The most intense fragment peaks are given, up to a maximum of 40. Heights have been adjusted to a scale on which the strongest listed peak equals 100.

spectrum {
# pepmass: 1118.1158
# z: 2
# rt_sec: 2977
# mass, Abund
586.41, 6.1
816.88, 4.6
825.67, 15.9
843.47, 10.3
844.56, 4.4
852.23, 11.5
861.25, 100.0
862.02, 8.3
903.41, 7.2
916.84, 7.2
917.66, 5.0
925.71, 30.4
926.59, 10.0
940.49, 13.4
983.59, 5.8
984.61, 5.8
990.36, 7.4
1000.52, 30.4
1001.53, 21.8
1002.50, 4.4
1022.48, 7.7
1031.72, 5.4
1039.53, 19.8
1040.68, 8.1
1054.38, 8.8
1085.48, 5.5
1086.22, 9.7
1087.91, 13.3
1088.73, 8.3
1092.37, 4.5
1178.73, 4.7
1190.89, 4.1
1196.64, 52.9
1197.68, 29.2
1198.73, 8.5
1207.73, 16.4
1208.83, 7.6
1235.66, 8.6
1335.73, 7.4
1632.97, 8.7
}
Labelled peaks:
586.41 → b5
825.67 → y16^2
852.23 → y17-H2O^2
861.25 → y17^2
903.41 → y9
925.71 → y18^2
983.59 → y10-NH3
1000.52 → y10
1001.53 → y10 isotope
1022.48 → b9-NH3
1039.53 → b9
1040.68 → b9 isotope
1054.38 → y20^2
1178.73 → y12-H2O
1196.64 → y12
1197.68 → y12 isotope
1207.73 → a11
1235.66 → b11
1335.73 → y13-NH3
1632.97 → y16-NH3
Best candidate: KKEEAPSLRPVPPPISGGGYR (prob. 0.90)
Modifications: none
Calculated mass: 2234.2172 Da
Precursor mass error: -0.0 ppm
Explained intensity: 73%
Bonds covered: 7 of 20
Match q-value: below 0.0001
From protein: Fibrinogen beta chain (FGB, P02676)
Protein positions: 29-49
Species: Bos taurus
Stretches of unproven order: K2-E3, P6-R9, P10-V11, P13-R21

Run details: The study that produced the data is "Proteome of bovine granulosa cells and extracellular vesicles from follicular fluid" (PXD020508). Organism: Bos taurus. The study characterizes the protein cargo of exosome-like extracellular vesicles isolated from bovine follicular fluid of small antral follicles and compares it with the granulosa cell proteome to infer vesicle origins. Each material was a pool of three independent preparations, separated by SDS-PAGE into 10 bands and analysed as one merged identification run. Sample details: material: follicular fluid extracellular vesicles; setting: small antral follicles 3-6 mm; extract: SDS-PAGE 10 bands, in-gel trypsin digest. Cleavage enzyme: trypsin. Note that the instrument was LTQ Orbitrap Velos. Expect fragment mass errors of up to 0.5 m/z.